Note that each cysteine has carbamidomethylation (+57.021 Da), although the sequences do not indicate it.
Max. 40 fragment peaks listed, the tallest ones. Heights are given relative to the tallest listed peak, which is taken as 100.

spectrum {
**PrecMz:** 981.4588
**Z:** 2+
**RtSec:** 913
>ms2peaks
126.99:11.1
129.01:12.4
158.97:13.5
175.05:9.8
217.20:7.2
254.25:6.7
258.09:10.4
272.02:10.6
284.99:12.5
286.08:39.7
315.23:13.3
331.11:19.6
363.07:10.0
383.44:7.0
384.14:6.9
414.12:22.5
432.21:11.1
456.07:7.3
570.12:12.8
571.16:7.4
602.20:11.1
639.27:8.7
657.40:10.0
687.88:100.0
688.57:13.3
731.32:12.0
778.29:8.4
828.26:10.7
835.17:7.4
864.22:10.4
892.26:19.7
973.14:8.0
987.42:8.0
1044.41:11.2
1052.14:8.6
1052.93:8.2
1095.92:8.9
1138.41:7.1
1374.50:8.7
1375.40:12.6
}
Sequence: VWQSSPPASSATSEDTPSK [probable, 90%]
Calculated mass: 1960.9014 Da | Error: +0.8 ppm | Bonds covered: 8 of 18 | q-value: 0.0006 | Residues whose order the peaks leave open: V1-W2, P7-A11, T12-D15, P17-K19
Peak identities:
687.88 y14++
286.08 b2
414.12 b3
331.11 y3
158.97 immonium W
570.12 b5-H2O
129.01 y1-H2O
731.32 y15++
432.21 y4
258.09 a2
864.22 y8
1374.50 y14
639.27 y13++
973.14 prec-NH3++
835.17 b8-H2O
217.20 y2-NH3

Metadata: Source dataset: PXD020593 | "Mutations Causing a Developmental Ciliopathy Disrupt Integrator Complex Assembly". The study's record names Drosophila melanogaster and Homo sapiens. The digesting enzyme was trypsin. Instrument: Orbitrap Fusion. Fragment masses are of low resolution, good to about 0.5 m/z.